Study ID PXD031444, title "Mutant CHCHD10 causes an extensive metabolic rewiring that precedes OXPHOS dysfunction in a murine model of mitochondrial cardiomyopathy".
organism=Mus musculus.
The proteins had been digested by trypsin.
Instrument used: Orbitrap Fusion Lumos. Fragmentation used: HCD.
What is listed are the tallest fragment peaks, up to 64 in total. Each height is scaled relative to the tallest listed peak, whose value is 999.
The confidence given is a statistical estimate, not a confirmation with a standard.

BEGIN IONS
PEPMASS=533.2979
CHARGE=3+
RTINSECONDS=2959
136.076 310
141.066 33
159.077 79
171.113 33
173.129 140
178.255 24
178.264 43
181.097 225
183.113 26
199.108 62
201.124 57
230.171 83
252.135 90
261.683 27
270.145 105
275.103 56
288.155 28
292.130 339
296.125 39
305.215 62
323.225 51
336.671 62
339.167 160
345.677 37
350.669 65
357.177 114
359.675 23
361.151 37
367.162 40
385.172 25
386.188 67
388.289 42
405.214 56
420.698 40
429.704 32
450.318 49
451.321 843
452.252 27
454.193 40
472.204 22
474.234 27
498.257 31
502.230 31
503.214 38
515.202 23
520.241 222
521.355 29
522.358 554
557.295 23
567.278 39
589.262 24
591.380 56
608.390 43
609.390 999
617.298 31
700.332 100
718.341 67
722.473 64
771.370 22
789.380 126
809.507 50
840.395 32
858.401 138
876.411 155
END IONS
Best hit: YQLDPTASISAK[TMTpro]
Confidence in the match: confident, 99%
Modifications: a TMTpro tag on K12
Matched intensity: 81%
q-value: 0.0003
From protein: Non-selective voltage-gated ion channel VDAC2 (Vdac2, Q60930)
Position in protein: 237-248
Protein's organism: Mus musculus
Order taken from the database: Y1-Q2
Annotation:
- Y immonium, 136.076
- int AS-18, 141.066
- int AS, 159.077
- int PT-28, 171.113
- int SI-28, 173.129
- int PT-18, 181.097
- int SI-18, 183.113
- int PT, 199.108
- int SI, 201.124
- int PTA-18, 252.135
- y2^2, 261.683
- int PTA, 270.145
- b2-17, 275.103
- int SIS, 288.155
- b2, 292.130
- whole tag, 305.215
- int QLD, 357.177
- int DPTA, 385.172
- b3, 405.214
- y1, 451.321
- b4-18, 502.230
- b4-17, 503.214
- b4, 520.241
- y2, 522.358
- int PTASIS, 557.295
- y3-18, 591.380
- y3, 609.390
- b5, 617.298
- b6-18, 700.332
- b6, 718.341
- y4, 722.473
- b7-18, 771.370
- b7, 789.380
- y5, 809.507
- b8-18, 858.401
- b8, 876.411